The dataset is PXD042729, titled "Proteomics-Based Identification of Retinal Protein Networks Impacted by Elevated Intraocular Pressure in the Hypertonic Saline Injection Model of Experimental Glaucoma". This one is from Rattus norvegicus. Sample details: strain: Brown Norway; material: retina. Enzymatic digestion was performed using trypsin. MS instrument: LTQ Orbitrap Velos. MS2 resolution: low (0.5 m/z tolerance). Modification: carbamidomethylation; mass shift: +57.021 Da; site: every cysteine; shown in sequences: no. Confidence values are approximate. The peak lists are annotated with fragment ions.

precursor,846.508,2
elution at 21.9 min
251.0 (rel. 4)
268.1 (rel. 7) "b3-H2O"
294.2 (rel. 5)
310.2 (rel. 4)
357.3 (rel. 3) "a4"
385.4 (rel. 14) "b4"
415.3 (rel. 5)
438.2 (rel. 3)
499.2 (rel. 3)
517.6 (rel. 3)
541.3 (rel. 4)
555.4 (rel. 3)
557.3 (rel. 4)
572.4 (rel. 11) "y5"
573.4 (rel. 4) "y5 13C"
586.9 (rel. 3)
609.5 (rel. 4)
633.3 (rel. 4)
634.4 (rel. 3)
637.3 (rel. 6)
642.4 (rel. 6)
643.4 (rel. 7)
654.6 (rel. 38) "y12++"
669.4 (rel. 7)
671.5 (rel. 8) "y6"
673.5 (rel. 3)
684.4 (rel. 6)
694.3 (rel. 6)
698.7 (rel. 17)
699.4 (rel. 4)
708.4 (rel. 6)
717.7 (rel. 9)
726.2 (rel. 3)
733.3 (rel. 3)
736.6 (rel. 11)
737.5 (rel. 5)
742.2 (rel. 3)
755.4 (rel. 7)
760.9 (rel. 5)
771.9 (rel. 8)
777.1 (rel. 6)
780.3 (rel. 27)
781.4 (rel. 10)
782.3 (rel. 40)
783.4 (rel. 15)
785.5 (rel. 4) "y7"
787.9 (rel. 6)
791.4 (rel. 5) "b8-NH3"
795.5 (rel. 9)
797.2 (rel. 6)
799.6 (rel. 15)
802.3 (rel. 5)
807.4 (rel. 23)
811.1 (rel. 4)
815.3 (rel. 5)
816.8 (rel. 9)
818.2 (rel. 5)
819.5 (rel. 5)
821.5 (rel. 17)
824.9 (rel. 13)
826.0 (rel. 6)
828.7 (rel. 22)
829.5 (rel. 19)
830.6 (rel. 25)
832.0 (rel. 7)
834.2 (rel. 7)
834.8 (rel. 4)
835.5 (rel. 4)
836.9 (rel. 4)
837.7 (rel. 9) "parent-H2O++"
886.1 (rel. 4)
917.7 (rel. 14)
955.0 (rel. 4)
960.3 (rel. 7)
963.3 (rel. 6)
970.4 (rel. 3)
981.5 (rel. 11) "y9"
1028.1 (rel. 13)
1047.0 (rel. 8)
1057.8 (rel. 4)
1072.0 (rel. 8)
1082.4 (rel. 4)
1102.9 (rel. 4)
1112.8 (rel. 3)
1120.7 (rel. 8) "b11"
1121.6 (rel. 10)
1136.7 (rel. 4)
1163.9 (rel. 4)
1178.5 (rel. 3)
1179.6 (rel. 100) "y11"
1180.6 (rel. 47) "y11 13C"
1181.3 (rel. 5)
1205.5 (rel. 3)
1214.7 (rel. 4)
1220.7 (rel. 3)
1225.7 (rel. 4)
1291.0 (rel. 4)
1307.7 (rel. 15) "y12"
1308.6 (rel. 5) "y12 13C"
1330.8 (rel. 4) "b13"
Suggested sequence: ATLVKPTPVNVPISQK
Estimated confidence: firm
Chemical formula: C77H134N20O22 | Backbone bonds with an ion: 7 of 15 | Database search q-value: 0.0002 | Organism: Rattus norvegicus | Measured neutral mass: 1691.001 Da | Residues the ladder does not order: A1-V4, P6-T7, P8-V9, P12-I13, S14-K16